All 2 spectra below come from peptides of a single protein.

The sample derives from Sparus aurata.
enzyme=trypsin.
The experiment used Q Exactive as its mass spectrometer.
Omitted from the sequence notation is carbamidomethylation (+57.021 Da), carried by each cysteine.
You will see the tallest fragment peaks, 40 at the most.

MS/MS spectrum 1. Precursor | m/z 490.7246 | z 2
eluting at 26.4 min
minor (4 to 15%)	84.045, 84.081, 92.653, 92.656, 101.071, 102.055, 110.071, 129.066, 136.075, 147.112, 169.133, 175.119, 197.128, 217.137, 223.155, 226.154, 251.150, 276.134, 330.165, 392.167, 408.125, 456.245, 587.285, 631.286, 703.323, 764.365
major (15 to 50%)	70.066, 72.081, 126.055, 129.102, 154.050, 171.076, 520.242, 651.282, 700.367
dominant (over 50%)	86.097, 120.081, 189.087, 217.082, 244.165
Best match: SELMM(ox)EPK, probable, 95%
Fragment annotation:
  70.066 imm(P)
  84.045 imm(E-H2O)
  84.081 imm(K-NH3)
  86.097 imm(L/I)
  102.055 imm(E)
  129.102 y1-H2O
  147.112 y1
  189.087 a2
  217.082 b2
  226.154 y2-H2O
  244.165 y2
  330.165 b3
  392.167 int. LMM(ox)
  408.125 int. MM(ox)E
  456.245 y4-CH4SO
  520.242 y4
  587.285 y5-CH4SO
  651.282 y5
  700.367 y6-CH4SO
  764.365 y6

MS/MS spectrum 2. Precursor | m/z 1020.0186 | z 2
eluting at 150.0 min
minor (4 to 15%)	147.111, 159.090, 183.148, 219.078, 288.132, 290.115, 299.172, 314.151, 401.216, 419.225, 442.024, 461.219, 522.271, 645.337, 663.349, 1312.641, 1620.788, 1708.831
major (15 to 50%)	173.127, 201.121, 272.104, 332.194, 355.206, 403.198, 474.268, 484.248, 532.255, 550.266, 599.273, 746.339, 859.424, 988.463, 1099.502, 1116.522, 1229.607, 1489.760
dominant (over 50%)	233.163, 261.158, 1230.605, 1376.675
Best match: LFASMIFLQEIFDEHAK, secure, 99%
Fragment annotation:
  147.111 y1
  201.121 y2-NH3
  219.078 int. SM
  233.163 a2
  261.158 b2
  272.104 int. ASM-H2O
  290.115 int. ASM
  332.194 b3
  355.206 y3
  401.216 b4-H2O
  403.198 int. ASMI
  419.225 b4
  484.248 y4
  522.271 a5
  532.255 b5-H2O
  550.266 b5
  599.273 y5
  645.337 b6-H2O
  663.349 b6
  746.339 y6
  859.424 y7
  988.463 y8
  1099.502 y9-NH3
  1116.522 y9
  1229.607 y10
  1230.605 y10+i
  1376.675 y11
  1489.760 y12
  1620.788 y13

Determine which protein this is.
EF-hand domain-containing protein (A0A671W847).

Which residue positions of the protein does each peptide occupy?
LFASMIFLQEIFDEHAK (4-20), SELMMEPK (39-46).

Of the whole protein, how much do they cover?
25 of 88 amino acid residues (28%).